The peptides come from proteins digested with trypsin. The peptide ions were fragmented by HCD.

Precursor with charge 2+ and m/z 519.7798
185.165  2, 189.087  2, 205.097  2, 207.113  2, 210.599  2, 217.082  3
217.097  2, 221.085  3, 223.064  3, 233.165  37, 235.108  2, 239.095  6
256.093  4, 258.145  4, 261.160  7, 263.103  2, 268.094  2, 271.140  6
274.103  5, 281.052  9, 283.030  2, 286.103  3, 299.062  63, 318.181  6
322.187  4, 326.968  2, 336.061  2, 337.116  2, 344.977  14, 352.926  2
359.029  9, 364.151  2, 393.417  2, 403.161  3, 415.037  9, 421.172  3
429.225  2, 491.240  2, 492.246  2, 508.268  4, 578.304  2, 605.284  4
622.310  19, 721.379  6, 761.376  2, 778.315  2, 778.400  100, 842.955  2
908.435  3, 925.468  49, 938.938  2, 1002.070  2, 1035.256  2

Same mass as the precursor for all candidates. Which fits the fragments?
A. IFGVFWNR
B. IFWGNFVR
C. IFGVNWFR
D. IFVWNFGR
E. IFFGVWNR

Option C, IFGVNWFR. Count the b and y ions that match: 6 for A, 3 for B, 8 for C, 3 for D and 3 for E.

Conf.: secure
Peaks accounted for:
* 205.097 = int(FG)
* 233.165 = a2
* 261.160 = b2
* 271.140 = int(GVN)
* 318.181 = b3
* 322.187 = y2
* 491.240 = y3-NH3
* 508.268 = y3
* 605.284 = y4-NH3
* 622.310 = y4
* 721.379 = y5
* 761.376 = y6-NH3
* 778.400 = y6
* 908.435 = y7-NH3
* 925.468 = y7